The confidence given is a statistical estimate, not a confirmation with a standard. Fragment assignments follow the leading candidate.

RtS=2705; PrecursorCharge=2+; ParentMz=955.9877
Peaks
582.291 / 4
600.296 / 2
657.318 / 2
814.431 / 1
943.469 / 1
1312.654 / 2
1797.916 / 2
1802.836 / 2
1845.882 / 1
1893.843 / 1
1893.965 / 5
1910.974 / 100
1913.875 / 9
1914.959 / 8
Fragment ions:
ion	m/z
b6-H2O	582.291
b6	600.296
b7	657.318
y7	814.431
y8	943.469
precursor	1910.974
Shortlist:
1) NPSTSLGPTLEPEEVVNK | 60%
Precursor neutral mass: 1909.961 Da

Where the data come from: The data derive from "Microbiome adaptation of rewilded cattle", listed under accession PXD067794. Species of origin: Bos taurus. Sample details: material: feces; setting: rewilded free-ranging herd, forest and coastal foraging; extract: microbial cell protein, in-gel tryptic digest. The protein sample was treated with trypsin for digestion. Spectrometer: timsTOF Pro.